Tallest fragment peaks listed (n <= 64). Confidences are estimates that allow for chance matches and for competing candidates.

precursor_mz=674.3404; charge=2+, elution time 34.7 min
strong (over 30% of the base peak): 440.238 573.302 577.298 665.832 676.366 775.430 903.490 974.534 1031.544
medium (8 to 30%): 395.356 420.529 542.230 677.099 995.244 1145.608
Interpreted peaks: 440.238 [y3 +HQR], 577.298 [y4 +H], 676.366 [y5 +V], 775.430 [y6 +V], 903.490 [y8 +GA], 974.534 [y9 +A], 1031.544 [y10 +G], 1145.608 [y11 +N], 573.302 [y11++], 665.832 [precursor-NH3++]
Potential peptides:
1. MANGAGAVVHHQR - 99%
Modified residues: none | Error: +2.7 ppm | Explained intensity: 86% | Cleavages seen: 8 of 12 | From protein: Epsin-3 (EPN3, Q9H201) | Protein positions: 266-278 | Species: Homo sapiens | Observed mass: 1346.666 Da

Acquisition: The sample was sourced from Homo sapiens. The fragmentation method was HCD.